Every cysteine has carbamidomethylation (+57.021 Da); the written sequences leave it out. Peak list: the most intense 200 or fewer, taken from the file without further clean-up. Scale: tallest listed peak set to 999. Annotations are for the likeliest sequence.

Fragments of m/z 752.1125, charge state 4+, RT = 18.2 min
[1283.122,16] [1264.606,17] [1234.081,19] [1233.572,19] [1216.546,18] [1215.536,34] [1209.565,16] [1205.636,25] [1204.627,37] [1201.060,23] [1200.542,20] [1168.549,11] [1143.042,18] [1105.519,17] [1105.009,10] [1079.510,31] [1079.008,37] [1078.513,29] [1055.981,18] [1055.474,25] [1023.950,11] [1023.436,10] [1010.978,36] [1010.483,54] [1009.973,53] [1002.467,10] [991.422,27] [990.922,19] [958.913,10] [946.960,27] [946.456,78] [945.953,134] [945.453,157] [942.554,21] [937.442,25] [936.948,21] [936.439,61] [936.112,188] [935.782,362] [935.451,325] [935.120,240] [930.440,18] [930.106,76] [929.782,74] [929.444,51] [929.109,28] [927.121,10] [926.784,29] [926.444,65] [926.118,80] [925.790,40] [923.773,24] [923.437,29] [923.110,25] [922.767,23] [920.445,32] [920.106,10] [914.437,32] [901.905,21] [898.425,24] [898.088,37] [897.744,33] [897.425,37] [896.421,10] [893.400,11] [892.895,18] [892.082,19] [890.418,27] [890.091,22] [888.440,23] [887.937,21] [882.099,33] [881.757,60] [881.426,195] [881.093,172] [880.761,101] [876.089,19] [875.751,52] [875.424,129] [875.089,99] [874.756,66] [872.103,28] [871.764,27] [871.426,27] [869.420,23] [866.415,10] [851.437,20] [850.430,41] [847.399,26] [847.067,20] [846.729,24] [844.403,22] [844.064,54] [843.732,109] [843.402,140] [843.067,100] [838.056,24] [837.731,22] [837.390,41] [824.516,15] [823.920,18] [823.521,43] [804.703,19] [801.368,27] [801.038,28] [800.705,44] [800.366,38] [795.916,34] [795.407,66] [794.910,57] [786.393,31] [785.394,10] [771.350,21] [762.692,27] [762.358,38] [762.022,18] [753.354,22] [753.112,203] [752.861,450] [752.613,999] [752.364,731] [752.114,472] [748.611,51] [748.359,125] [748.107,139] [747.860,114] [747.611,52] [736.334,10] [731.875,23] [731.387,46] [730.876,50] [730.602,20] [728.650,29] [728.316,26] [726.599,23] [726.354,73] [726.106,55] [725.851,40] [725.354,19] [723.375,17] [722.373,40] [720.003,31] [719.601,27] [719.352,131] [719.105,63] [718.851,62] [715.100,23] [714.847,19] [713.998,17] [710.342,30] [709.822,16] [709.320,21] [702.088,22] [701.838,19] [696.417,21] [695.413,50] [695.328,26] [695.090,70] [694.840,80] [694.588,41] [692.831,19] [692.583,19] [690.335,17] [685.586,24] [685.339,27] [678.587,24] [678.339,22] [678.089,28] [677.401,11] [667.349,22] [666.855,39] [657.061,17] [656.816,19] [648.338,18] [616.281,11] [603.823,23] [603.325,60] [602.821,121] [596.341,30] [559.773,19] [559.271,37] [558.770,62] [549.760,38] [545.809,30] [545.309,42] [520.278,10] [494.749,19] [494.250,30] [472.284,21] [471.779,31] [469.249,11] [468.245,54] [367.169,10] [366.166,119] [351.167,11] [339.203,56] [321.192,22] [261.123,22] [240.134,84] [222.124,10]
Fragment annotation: 752.613 = precursor++++ 2nd isotope | 752.364 = precursor++++ isotope | 752.114 = precursor++++ | 752.861 = precursor++++ 3rd isotope | 935.782 = b23+++ 2nd isotope | 935.451 = b23+++ isotope | 935.120 = b23+++ | 881.426 = b22+++ 2nd isotope | 936.112 = b23+++ 3rd isotope | 881.093 = b22+++ isotope | 945.453 = b16++ | 843.402 = b21+++ isotope | 748.107 = precursor-NH3++++ isotope | 945.953 = b16++ isotope | 719.352 = b18+++ | 748.359 = precursor-NH3++++ 2nd isotope | 602.821 = b10++ | 366.166 = y3 | 747.860 = precursor-NH3++++ | 843.732 = b21+++ 2nd isotope | 880.761 = b22+++ | 843.067 = b21+++ | 240.134 = b2 | 946.456 = b16++ 2nd isotope | 795.407 = b13++ isotope | 558.770 = y9++ | 603.325 = b10++ isotope | 881.757 = b22+++ 3rd isotope | 794.910 = b13++ | 339.203 = b3 | 1010.483 = b17++ isotope | 844.064 = b21+++ 3rd isotope | 468.245 = b4 | 1009.973 = b17++ | 747.611 = precursor-H2O++++ | 748.611 = precursor-NH3++++ 3rd isotope | 730.876 = b12++ | 695.413 = b6 | 800.705 = b20+++ isotope | 545.309 = b9++ | 837.390 = y14++ | 850.430 = y7 | 722.373 = y6 | 666.855 = b11++ | 800.366 = b20+++ | 762.358 = b19+++ isotope | 549.760 = y9-H2O++ | 1204.627 = b10 | 559.271 = y9++ isotope | 1079.008 = b18++ isotope | 1010.978 = b17++ 2nd isotope | 795.916 = b13++ 2nd isotope | 471.779 = b8-H2O++ | 1079.510 = b18++ 2nd isotope | 786.393 = b13-NH3++ | 494.250 = y8++ | 596.341 = b5 | 545.809 = b9++ isotope | 1078.513 = b18++ | 728.650 = y18+++ isotope | 801.038 = b20+++ 2nd isotope | 946.960 = b16++ 3rd isotope | 762.692 = b19+++ 2nd isotope | 801.368 = b20+++ 3rd isotope | 728.316 = y18+++ | 847.399 = y21+++ 2nd isotope | 1205.636 = b10 isotope | 846.729 = y21+++ | 888.440 = b15++ isotope | 922.767 = y23+++ | 603.823 = b10++ 2nd isotope | 321.192 = b3-H2O | 261.123 = internal YP | 472.284 = b8-H2O++ isotope | 709.320 = y12++ | 942.554 = b8-H2O | 696.417 = b6 isotope | 887.937 = b15++ | 851.437 = y7 isotope | 847.067 = y21+++ isotope | 559.773 = y9++ 2nd isotope | 494.749 = y8++ isotope | 762.022 = b19+++ | 892.895 = y15-NH3++ | 723.375 = y6 isotope | 709.822 = y12++ isotope | 893.400 = y15-NH3++ isotope | 616.281 = y10++ | 677.401 = b6-H2O | 469.249 = b4 isotope | 958.913 = y16++ | 367.169 = y3 isotope | 1023.436 = y17++ | 520.278 = internal DKIY | 222.124 = b2-H2O
Assignment: (pyro)-QKVEKVKHEDQQQGEDEHQDKIYPS [secure, 99%]
Elemental formula: C128H197N37O47
Calculated mass: 3004.4163 Da
Precursor mass error: +1.5 ppm
Bond coverage: 21 of 24
Protein's organism: Homo sapiens
Residues whose order the peaks leave open: Q1-K2, G14-E15, P24-S25

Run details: Biological source: Homo sapiens. The sample: material: breast milk. The spectra were recorded with HCD fragmentation.